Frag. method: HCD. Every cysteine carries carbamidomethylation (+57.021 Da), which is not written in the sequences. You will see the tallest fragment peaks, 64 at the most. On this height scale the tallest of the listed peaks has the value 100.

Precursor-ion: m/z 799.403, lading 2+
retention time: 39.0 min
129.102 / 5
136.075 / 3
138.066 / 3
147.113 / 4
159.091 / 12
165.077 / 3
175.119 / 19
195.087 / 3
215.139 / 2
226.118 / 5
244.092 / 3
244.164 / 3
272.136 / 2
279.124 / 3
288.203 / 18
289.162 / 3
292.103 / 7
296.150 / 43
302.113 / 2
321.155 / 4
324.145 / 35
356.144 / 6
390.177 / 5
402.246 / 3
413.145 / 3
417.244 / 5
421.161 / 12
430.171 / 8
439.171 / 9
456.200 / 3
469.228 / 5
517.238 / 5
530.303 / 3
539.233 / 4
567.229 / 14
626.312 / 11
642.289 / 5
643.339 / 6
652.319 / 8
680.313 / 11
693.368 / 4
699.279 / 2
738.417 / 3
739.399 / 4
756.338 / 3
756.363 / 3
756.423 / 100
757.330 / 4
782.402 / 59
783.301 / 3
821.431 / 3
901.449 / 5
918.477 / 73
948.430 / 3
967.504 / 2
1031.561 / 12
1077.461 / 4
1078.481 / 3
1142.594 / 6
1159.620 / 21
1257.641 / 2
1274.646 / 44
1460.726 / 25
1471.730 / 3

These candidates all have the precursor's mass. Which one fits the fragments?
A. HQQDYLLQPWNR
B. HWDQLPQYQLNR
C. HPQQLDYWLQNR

It's B: HWDQLPQYQLNR.

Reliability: 0.90
Fragment matches:
y7: 918.477
y10: 1274.646
a2: 296.150
b2: 324.145
y11: 1460.726
y9: 1159.620
y1: 175.119
b4: 567.229
b3-H2O: 421.161
W immonium: 159.091
y8: 1031.561
b5: 680.313
b3: 439.171
a5: 652.319
WDQ internal: 430.171
y9-NH3: 1142.594
PQ internal: 226.118
PQYQ internal: 517.238
y7-NH3: 901.449
y5: 693.368
a4: 539.233
y2: 289.162
y6: 821.431
Y immonium: 136.075
y4: 530.303
DQ internal: 244.092
y3: 402.246
y2-NH3: 272.136
WD internal: 302.113